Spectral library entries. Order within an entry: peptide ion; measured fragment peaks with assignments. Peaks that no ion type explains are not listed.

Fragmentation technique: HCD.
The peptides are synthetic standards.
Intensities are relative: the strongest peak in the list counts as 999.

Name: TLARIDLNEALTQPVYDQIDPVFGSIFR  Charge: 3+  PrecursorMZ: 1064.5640
x:101.07 | height:25 | ann:imm. Q
x:120.08 | height:25 | ann:imm. F
x:136.08 | height:74 | ann:imm. Y
x:175.12 | height:91 | ann:y1
x:187.14 | height:96 | ann:a2
x:197.13 | height:220 | ann:b2-18
x:215.14 | height:74 | ann:b2
x:230.11 | height:61 | ann:internal TQ
x:244.09 | height:77 | ann:internal NE
x:268.17 | height:32 | ann:b3-18
x:279.10 | height:41 | ann:internal YD
x:305.16 | height:36 | ann:y2-17
x:312.15 | height:28 | ann:internal DPV
x:322.19 | height:42 | ann:y2
x:325.19 | height:39 | ann:internal QPV
x:360.19 | height:53 | ann:internal PVY
x:407.16 | height:56 | ann:internal YDQ
x:442.28 | height:31 | ann:b4
x:449.26 | height:30 | ann:b8^2+
x:475.22 | height:100 | ann:internal PVYD
x:513.78 | height:104 | ann:b9^2+
x:549.30 | height:37 | ann:b10^2+
x:579.32 | height:102 | ann:y5
x:603.28 | height:47 | ann:internal PVYDQ
x:656.37 | height:39 | ann:b12^2+
x:670.39 | height:151 | ann:b6
x:726.39 | height:106 | ann:y6
x:783.47 | height:60 | ann:b7
x:897.52 | height:114 | ann:b8
x:904.50 | height:33 | ann:y8-18
x:922.51 | height:999 | ann:y8
x:998.56 | height:47 | ann:a9
x:1026.56 | height:160 | ann:b9
x:1037.54 | height:164 | ann:y9
x:1069.60 | height:52 | ann:a10
x:1097.60 | height:204 | ann:b10
x:1150.63 | height:57 | ann:y10
x:1182.68 | height:85 | ann:a11
x:1210.68 | height:86 | ann:b11
x:1278.68 | height:69 | ann:y11
x:1283.72 | height:32 | ann:a12
x:1293.71 | height:54 | ann:b12-18
x:1311.74 | height:38 | ann:b12
x:1393.72 | height:57 | ann:y12
x:1411.80 | height:97 | ann:a13
x:1439.79 | height:102 | ann:b13
x:1556.76 | height:39 | ann:y13
x:1752.89 | height:39 | ann:y15
x:1753.90 | height:68 | ann:y15 isotope
Assignment confidence: very strong, 99%

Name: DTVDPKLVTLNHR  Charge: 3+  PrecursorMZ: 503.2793
x:173.13 | height:28 | ann:internal TV-28
x:175.12 | height:34 | ann:y1
x:189.09 | height:315 | ann:a2
x:199.07 | height:47 | ann:b2-18
x:201.12 | height:24 | ann:internal TV
x:215.10 | height:23 | ann:internal VD
x:217.08 | height:322 | ann:b2
x:226.16 | height:68 | ann:internal PK
x:270.16 | height:38 | ann:y4^2+
x:298.14 | height:139 | ann:b3-18
x:312.18 | height:42 | ann:y2
x:316.15 | height:31 | ann:b3
x:320.68 | height:114 | ann:y5^2+
x:339.24 | height:25 | ann:internal PKL
x:370.21 | height:22 | ann:y6^2+
x:413.17 | height:31 | ann:b4-18
x:426.22 | height:197 | ann:y3
x:431.18 | height:70 | ann:b4
x:431.25 | height:108 | ann:y11^3+
x:438.31 | height:26 | ann:internal PKLV
x:454.27 | height:19 | ann:internal DPKL
x:464.94 | height:112 | ann:y12^3+
x:476.26 | height:22 | ann:b9-18^2+
x:485.27 | height:23 | ann:b9^2+
x:490.80 | height:42 | ann:y8^2+
x:497.28 | height:402 | ann:precursor-18^3+
x:530.32 | height:34 | ann:y9-18^2+
x:530.82 | height:47 | ann:y9-17^2+
x:539.33 | height:999 | ann:y9^2+
x:587.84 | height:25 | ann:y10-18^2+
x:588.34 | height:29 | ann:y10-17^2+
x:596.84 | height:444 | ann:y10^2+
x:637.37 | height:35 | ann:y11-18^2+
x:637.87 | height:40 | ann:y11-17^2+
x:640.35 | height:275 | ann:y5
x:646.38 | height:786 | ann:y11^2+
x:656.33 | height:23 | ann:b6
x:696.90 | height:32 | ann:y12^2+
x:739.42 | height:79 | ann:y6
x:751.40 | height:22 | ann:b7-18
x:769.41 | height:116 | ann:b7
x:852.51 | height:57 | ann:y7
x:868.48 | height:53 | ann:b8
x:951.51 | height:23 | ann:b9-18
x:969.52 | height:40 | ann:b9
Assignment confidence: very strong, 99%